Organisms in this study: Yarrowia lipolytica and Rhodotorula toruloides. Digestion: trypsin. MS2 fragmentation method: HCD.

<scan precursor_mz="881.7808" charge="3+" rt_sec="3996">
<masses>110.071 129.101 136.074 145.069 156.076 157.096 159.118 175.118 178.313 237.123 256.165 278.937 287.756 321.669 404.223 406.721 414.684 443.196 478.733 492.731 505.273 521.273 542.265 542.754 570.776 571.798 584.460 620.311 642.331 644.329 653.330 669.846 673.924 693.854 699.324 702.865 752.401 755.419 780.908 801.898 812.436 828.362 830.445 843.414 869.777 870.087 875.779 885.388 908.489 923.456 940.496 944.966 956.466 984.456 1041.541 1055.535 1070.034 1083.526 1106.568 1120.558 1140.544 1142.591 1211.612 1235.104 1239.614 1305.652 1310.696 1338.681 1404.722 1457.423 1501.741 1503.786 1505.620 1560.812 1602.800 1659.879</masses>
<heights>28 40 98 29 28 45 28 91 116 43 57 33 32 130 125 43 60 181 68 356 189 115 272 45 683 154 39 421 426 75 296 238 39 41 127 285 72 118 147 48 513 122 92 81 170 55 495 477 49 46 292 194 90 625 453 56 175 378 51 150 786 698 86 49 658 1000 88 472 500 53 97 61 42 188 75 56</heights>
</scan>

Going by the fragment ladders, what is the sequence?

The precursor's neutral mass is 2642.321 Da, given m/z 881.7808 and charge 3+.

y ladder from the C-terminus, baseline water + proton = 19.018:
y1 175.118: +156.100 = R
y3 404.223: +229.105 = a gap that could be Q + T
y4 505.273: +101.050 = T
y5 642.331: +137.058 = H
y6 755.419: +113.088 = L/I
y7 812.436: +57.017 = G
y8 940.496: +128.060 = Q
y9 1041.541: +101.045 = T
y10 1142.591: +101.050 = T
y11 1305.652: +163.061 = Y
y12 1404.722: +99.070 = V
y13 1503.786: +99.064 = V
y14 1560.812: +57.026 = G
y15 1659.879: +99.067 = V
From the last y ion to the whole peptide (MH+): 983.45 = a stretch of undetermined residues

b ions, from the N-terminus, starting at a proton (1.007):
b 699.324: +698.317 = a stretch of undetermined residues
b 828.362: +129.038 = E
b 885.388: +57.026 = G
b 984.456: +99.068 = V
b 1083.526: +99.070 = V
b 1140.544: +57.018 = G
b 1239.614: +99.070 = V
b 1338.681: +99.067 = V
b 1501.741: +163.060 = Y
b 1602.800: +101.059 = T

Result: (698.317 Da)EGVVGVVYTTQGLHT(229.105 Da)R, incomplete where a mass is shown. L = Leu or Ile.

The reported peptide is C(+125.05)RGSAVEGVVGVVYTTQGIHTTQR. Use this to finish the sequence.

Gap 698.317 -> C(+125.05)RGSAV (698.317)
Gap 229.105 -> TQ (229.106)
Peptide mass: 2642.323 Da (calculated).

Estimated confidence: very strong
Interpreted peaks: 110.071: imm H; 129.101: int. GV-CO; 136.074: imm Y; 157.096: int. GV; 175.118: y1; 256.165: int. GVV; 321.669: y5(2+); 404.223: y3; 406.721: y7(2+); 414.684: b7(2+); 443.196: b8(2+); 492.731: b9(2+); 505.273: y4; 521.273: y9(2+); 542.265: b10(2+); 570.776: b11(2+); 571.798: y10(2+); 620.311: b12(2+); 642.331: y5; 644.329: y11-H2O(2+); 653.330: y11(2+); 669.846: b13(2+); 693.854: y12-H2O(2+); 699.324: b6; 702.865: y12(2+); 752.401: y13(2+); 755.419: y6; 780.908: y14(2+); 801.898: b15(2+); 812.436: y7; 828.362: b7; 830.445: y15(2+); 843.414: b16-H2O(2+); 875.779: p-H2O(3+); 885.388: b8; 908.489: y17(2+); 940.496: y8; 944.966: b18(2+); 956.466: a9; 984.456: b9; 1041.541: y9; 1055.535: a10; 1070.034: b20(2+); 1083.526: b10; 1120.558: b21(2+); 1140.544: b11; 1142.591: y10; 1211.612: a12; 1235.104: b23(2+); 1239.614: b12; 1305.652: y11; 1338.681: b13; 1404.722: y12; 1501.741: b14; 1503.786: y13; 1560.812: y14; 1602.800: b15; 1659.879: y15